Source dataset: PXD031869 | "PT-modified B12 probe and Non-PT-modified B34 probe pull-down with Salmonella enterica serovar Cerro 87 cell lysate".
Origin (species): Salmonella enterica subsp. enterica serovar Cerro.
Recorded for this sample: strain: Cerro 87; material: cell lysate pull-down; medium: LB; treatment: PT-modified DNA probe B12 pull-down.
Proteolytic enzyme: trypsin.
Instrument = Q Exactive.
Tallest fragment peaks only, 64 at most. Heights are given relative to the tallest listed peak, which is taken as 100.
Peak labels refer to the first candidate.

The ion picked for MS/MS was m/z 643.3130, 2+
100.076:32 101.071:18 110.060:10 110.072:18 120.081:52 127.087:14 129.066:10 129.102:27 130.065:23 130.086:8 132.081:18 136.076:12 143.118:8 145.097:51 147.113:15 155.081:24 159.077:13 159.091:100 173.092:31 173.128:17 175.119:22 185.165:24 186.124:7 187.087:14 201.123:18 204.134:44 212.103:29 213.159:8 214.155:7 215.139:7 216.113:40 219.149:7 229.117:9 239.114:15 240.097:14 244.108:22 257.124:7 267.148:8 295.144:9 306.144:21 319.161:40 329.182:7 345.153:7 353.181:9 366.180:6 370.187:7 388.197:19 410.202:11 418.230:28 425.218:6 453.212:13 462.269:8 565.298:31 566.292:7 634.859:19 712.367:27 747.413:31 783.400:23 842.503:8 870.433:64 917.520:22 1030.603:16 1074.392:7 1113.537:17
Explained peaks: 120.081 is immonium F | 129.102 is y1-H2O | 130.086 is y1-NH3 | 145.097 is a2 | 147.113 is y1 | 155.081 is b2-H2O | 159.077 is internal TG | 159.091 is immonium W | 173.092 is b2 | 186.124 is y2-H2O | 204.134 is y2 | 212.103 is b3-H2O | 216.113 is internal GW-CO | 244.108 is internal GW | 267.148 is internal FF-CO | 295.144 is internal FF | 306.144 is internal SAF | 319.161 is y3 | 345.153 is internal TGW | 366.180 is internal AFF | 418.230 is y4 | 453.212 is internal SAFF | 565.298 is y5 | 712.367 is y6 | 783.400 is y7 | 870.433 is y8 | 1113.537 is y10
Peptide matches: {"ATGWSAFFVDGK": 0.99}
Mods: none
Theoretical neutral mass: 1284.6139 Da
Precursor error: -1.9 ppm
Bond coverage: 9 of 11
Neutral mass: 1284.611 Da
Order not shown by the fragments: A1-T2, G3-W4